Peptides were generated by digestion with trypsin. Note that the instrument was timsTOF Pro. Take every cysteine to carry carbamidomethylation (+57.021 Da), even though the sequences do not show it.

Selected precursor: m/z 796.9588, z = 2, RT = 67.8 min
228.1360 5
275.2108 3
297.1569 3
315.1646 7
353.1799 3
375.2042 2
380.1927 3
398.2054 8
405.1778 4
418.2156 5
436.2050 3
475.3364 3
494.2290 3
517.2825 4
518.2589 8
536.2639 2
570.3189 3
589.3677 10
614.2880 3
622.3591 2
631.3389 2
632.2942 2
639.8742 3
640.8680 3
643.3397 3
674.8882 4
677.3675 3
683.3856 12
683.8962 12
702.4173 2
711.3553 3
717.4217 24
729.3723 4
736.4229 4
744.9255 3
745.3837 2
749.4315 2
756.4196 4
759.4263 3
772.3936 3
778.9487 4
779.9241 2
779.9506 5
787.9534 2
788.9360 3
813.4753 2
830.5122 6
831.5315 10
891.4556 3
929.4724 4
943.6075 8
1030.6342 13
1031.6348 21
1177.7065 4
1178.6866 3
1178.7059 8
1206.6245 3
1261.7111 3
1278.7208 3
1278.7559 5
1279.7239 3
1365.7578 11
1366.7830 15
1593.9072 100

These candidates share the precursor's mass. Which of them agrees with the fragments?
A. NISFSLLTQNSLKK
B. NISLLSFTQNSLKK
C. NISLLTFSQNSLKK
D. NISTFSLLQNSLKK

Answer: D
Totals of matched b and y ions: 9 for A, 9 for B, 9 for C and 13 for D.

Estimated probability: 99%
Fragment assignments: 228.1360 (b2) | 275.2108 (y2) | 297.1569 (b3-H2O) | 315.1646 (b3) | 398.2054 (b4-H2O) | 589.3677 (y5) | 632.2942 (b6-H2O) | 639.8742 (y11^2) | 674.8882 (y12-NH3^2) | 683.3856 (y12^2) | 717.4217 (y6) | 745.3837 (b7-H2O) | 787.9534 (p-H2O^2) | 813.4753 (y7-NH3) | 830.5122 (y7) | 943.6075 (y8) | 1030.6342 (y9) | 1177.7065 (y10) | 1261.7111 (y11-NH3) | 1278.7559 (y11) | 1365.7578 (y12)